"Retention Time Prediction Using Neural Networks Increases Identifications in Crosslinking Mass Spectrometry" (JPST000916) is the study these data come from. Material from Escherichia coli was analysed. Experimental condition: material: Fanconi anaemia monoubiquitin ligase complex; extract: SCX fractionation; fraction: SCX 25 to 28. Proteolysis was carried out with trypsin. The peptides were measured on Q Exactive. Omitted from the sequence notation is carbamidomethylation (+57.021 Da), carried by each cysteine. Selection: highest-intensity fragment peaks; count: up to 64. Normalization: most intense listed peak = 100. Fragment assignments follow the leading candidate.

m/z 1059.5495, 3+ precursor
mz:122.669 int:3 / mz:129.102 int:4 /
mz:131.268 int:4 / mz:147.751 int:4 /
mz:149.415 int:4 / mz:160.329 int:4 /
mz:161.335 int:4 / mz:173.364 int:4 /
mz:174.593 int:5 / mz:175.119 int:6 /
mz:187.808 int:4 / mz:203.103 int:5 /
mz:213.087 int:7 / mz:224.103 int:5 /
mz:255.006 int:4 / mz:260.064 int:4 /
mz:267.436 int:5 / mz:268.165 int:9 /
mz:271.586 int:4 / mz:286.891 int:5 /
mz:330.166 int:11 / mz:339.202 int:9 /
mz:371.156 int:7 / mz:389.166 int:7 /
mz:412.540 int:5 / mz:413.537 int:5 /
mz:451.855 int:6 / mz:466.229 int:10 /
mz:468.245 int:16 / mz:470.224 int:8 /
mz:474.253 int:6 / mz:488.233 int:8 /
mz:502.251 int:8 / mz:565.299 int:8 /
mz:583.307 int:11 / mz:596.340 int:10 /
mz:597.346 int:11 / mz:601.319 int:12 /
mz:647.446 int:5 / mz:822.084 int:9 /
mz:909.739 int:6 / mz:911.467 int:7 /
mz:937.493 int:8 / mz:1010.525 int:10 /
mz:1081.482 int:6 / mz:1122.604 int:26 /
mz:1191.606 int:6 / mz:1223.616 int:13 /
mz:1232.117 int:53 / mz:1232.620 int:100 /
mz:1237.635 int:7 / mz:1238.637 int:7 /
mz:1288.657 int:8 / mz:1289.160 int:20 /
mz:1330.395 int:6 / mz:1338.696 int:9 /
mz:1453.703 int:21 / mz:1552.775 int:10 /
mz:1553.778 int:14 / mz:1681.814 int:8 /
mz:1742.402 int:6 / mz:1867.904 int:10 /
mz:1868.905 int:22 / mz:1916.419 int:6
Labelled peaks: y1 +R at 175.119, y7 at 937.493, y9 +GK at 1122.604, y10 +D at 1237.635, y12 +SE at 1453.703, y13 +V at 1552.775, y14 +E at 1681.814, y15 +W at 1867.904, y21^2 at 1232.117, y22^2 +I at 1288.657, b5 at 502.251, b6 +V at 601.319, y21-NH3^2 at 1223.616, b6-H2O at 583.307, a5 at 474.253, IPG internal at 268.165, TEV internal at 330.166, PGLA internal at 339.202, GTTE internal at 389.166, PGLAE internal at 468.245, PGLAEK internal at 596.340, y21^2 isotope at 1232.620, y10 isotope at 1238.637, y22^2 isotope at 1289.160, y13 isotope at 1553.778, y15 isotope at 1868.905
Ranked matches:
#1 IGTTEVIPGLAEKWEVSEDGKTYTFHLR: 0.90
Modified residues: none
Chemical formula: C144H222N36O45
Calculated mass: 3175.6190 Da
Mass error: +2.4 ppm
Explained intensity: 66%
Protein match: Dipeptide-binding protein (dppA, P23847)
Residues: 69-96
Taxon: Escherichia coli